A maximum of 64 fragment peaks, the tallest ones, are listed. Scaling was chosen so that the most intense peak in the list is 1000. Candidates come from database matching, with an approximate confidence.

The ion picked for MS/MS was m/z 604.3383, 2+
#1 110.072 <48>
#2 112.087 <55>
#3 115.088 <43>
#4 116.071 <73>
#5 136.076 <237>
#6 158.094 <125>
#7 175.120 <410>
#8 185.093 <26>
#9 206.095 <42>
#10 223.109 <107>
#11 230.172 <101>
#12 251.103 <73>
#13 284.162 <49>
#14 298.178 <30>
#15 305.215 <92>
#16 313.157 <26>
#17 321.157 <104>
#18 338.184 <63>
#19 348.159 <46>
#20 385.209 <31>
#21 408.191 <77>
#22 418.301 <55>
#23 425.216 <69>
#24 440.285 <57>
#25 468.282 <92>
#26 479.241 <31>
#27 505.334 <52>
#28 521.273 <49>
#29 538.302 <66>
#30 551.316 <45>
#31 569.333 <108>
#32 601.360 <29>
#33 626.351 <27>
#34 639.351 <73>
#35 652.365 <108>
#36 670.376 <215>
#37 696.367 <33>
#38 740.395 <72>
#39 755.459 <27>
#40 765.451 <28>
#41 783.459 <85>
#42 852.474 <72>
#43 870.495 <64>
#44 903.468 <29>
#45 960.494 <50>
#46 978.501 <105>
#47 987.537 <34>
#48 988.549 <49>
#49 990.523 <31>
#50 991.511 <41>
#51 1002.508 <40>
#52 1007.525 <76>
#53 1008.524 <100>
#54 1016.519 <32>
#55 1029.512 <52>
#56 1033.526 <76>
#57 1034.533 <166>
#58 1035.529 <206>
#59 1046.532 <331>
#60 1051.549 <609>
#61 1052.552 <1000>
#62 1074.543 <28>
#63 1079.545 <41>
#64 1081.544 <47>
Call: [+304.2071]-YTTLSYR (almost certain, 99%)
Molecular formula: C49[13C]7H87N11[15N]2O16
Precursor mass error: +4.2 ppm
Matched intensity: 37%
Backbone bonds with an ion: 6 of 6
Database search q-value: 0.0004
Order not fixed by the main ion series: none
Ions assigned:
* 175.120 = y(1)
* 338.184 = y(2)
* 425.216 = y(3)
* 538.302 = y(4)
* 639.351 = y(5)
* 740.395 = y(6)
* 468.282 = b(1)
* 569.333 = b(2)
* 670.376 = b(3)
* 783.459 = b(4)
* 870.495 = b(5)
* 158.094 = y(1)-NH3
* 321.157 = y(2)-NH3
* 408.191 = y(3)-NH3
* 521.273 = y(4)-NH3
* 551.316 = b(2)-H2O
* 652.365 = b(3)-H2O
* 765.451 = b(4)-H2O
* 852.474 = b(5)-H2O
* 440.285 = a(1)
* 112.087 = R-NH3 immonium
* 136.076 = Y immonium
* 305.215 = whole tag

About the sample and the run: The sample derives from Mus musculus. The sample: material: medial prefrontal cortex. The peptides result from digestion with trypsin. The instrument was Orbitrap Fusion Lumos.